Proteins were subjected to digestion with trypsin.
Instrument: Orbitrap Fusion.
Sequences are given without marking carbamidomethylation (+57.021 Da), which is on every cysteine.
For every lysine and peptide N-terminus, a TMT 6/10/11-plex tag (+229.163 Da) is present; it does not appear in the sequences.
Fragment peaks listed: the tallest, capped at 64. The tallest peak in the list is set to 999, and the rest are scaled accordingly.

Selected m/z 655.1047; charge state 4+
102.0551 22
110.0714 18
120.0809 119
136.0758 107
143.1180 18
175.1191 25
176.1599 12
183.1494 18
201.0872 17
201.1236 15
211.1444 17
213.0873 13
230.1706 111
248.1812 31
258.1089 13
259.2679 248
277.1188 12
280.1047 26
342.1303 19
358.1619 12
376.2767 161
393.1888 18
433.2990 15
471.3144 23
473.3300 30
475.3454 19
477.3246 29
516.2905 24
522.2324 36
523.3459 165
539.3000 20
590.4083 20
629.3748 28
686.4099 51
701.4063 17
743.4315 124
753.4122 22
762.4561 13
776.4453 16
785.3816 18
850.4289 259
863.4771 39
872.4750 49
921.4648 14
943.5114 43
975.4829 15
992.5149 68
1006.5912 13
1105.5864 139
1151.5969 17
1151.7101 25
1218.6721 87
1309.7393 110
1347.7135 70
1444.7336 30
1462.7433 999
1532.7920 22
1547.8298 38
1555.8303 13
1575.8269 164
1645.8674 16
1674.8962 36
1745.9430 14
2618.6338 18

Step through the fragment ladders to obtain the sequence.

Precursor m/z 655.1047 at 4+ works out to 2616.390 Da neutral mass.

The y ions, taken from the C-terminus, build up from water plus a proton (19.018):
y1 376.2767: +357.2589 = K(+229.16)
y2 523.3459: +147.0692 = F
y3 686.4099: +163.0640 = Y
y4 743.4315: +57.0216 = G
y5 872.4750: +129.0435 = E
y6 943.5114: +71.0364 = A
From the final y ion to the full peptide (MH+): 1673.89 = an unresolved gap

b series, read from the N-terminus, starting from a proton (1.007):
b? 850.4289: +849.4216 = an unresolved gap
b? 921.4648: +71.0359 = A
b? 1105.5864: +184.1216 = perhaps A + L/I (order unknown)
b? 1218.6721: +113.0857 = L/I
b? 1347.7135: +129.0414 = E
b? 1462.7433: +115.0298 = D
b? 1575.8269: +113.0836 = L/I
b? 1674.8962: +99.0693 = V
b? 1745.9430: +71.0468 = A

Combined: {849.4216}A{184.1216}LEDLVAEGYFK. These steps give only the mass of each gap. Any L could be I.

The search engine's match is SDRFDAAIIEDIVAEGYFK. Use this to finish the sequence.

The gap of 849.4216 is [+229.1629]-SDRFD, calculated 849.418.
The gap of 184.1216 is AI, calculated 184.121.
Calculated mass 2616.384 Da; observed 2616.390 Da.

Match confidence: 99%
Peak assignments: y1 376.2767; y2 523.3459; y3 686.4099; y4 743.4315; y5 872.4750; y6 943.5114; b5 850.4289; b6 921.4648; b8 1105.5864; b9 1218.6721; b10 1347.7135; b11 1462.7433; b12 1575.8269; b13 1674.8962; b14 1745.9430; b7-NH3 975.4829; b11-H2O 1444.7336; a12 1547.8298; int AE 201.0872; int DAA 258.1089; int IED 358.1619; immonium E 102.0551; immonium F 120.0809; immonium Y 136.0758; intact tag 230.1706